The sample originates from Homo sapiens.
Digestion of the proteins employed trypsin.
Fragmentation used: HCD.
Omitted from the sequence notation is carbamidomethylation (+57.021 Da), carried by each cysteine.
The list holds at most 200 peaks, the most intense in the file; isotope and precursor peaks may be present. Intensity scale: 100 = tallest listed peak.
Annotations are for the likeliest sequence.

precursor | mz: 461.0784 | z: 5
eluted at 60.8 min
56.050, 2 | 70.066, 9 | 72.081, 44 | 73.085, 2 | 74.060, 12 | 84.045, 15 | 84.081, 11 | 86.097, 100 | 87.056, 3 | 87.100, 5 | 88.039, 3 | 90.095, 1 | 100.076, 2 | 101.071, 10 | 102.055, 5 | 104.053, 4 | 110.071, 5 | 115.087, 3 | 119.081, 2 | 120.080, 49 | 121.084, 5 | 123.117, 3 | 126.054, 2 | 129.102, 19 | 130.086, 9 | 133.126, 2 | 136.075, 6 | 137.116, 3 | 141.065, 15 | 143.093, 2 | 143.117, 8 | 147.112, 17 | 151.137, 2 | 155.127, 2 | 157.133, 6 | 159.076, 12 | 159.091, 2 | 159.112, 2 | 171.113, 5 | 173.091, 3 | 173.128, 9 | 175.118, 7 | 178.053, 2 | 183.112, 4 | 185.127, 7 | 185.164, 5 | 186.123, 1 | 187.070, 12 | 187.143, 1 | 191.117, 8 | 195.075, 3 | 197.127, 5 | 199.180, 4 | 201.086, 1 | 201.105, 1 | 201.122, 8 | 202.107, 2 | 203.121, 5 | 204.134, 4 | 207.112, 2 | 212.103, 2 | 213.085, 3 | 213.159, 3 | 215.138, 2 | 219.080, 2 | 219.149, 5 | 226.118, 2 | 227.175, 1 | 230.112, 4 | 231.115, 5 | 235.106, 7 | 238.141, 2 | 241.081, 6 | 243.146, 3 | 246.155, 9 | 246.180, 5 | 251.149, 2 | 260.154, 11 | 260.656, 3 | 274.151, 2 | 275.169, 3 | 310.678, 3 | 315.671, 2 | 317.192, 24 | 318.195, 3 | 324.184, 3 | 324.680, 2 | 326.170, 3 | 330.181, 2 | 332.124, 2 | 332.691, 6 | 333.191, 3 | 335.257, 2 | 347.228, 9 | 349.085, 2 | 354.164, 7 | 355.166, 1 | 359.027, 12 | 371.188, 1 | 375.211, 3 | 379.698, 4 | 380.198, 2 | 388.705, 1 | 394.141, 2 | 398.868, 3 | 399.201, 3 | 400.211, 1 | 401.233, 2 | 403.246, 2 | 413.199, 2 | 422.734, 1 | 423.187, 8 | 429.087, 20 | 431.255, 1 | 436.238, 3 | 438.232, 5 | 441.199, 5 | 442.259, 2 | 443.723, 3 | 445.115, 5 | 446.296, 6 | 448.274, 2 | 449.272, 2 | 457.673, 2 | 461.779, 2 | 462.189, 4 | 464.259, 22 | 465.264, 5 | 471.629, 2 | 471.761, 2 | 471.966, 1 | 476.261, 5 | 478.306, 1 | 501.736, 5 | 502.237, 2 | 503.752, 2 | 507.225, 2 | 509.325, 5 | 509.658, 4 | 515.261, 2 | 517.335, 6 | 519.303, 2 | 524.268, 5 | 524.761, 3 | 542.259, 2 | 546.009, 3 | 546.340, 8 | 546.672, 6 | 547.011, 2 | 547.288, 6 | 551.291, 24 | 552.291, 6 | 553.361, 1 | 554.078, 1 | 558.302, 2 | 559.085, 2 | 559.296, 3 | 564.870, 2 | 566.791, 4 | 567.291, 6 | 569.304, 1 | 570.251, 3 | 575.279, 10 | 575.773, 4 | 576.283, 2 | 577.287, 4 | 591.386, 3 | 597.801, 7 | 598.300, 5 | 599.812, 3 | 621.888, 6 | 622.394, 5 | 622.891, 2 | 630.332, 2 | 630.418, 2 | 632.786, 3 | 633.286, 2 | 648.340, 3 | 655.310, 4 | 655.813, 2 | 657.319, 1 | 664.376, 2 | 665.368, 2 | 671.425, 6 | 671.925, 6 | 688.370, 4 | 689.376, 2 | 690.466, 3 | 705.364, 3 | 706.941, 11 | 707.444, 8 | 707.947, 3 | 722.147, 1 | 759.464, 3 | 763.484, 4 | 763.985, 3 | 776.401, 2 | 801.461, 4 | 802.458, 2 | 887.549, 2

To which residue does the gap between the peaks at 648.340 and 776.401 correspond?
The two peaks differ by 128.061; this matches glutamine (Q), residue mass 128.059.

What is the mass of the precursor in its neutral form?
2300.356 Da. Working: subtract the proton mass 1.00728 from the m/z, then multiply by 5.

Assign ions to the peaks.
[(86.097, "immonium L/I"), (120.080, "immonium F"), (72.081, "immonium V"), (129.102, "y1-H2O"), (147.112, "y1"), (84.045, "immonium E-H2O"), (74.060, "y1^2+"), (84.081, "immonium K-NH3"), (706.941, "y13^2+"), (101.071, "immonium Q"), (130.086, "y1-NH3"), (347.228, "y3"), (707.444, "y13^2+ M+1"), (191.117, "a2"), (671.925, "y12^2+ M+1"), (517.335, "y5"), (621.888, "y11^2+"), (446.296, "y4"), (671.425, "y12^2+"), (547.288, "b5"), (102.055, "immonium E"), (87.100, "immonium L/I M+1"), (509.325, "y14^3+"), (121.084, "immonium F M+1"), (246.180, "y2"), (476.261, "b4"), (622.394, "y11^2+ M+1"), (379.698, "b7-H2O^2+"), (509.658, "y14^3+ M+1"), (763.484, "y14^2+"), (763.985, "y14^2+ M+1"), (707.947, "y13^2+ M+2"), (436.238, "b8-H2O^2+"), (375.211, "b3"), (87.056, "immonium N"), (648.340, "b6"), (759.464, "y7"), (315.671, "b6-H2O^2+"), (471.629, "y13^3+"), (887.549, "y8"), (776.401, "b7"), (630.332, "b6-H2O"), (380.198, "b7-H2O^2+ M+1"), (215.138, "y4-NH3^2+"), (324.680, "b6^2+"), (519.303, "a5"), (622.891, "y11^2+ M+2"), (274.151, "b5^2+"), (73.085, "immonium V M+1"), (630.418, "y6"), (564.870, "y10^2+"), (457.673, "parent-NH3^5+"), (471.761, "b9-H2O^2+"), (471.966, "y13^3+ M+1"), (388.705, "b7^2+"), (201.105, "b2-H2O")]

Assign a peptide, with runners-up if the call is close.
AFRTATQLAVNKIKEIAVTVK
Match confidence: 0.99

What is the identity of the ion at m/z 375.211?
At m/z 375.211 the ion is b3, which denotes the first 3 residues (AFR), charge 1+.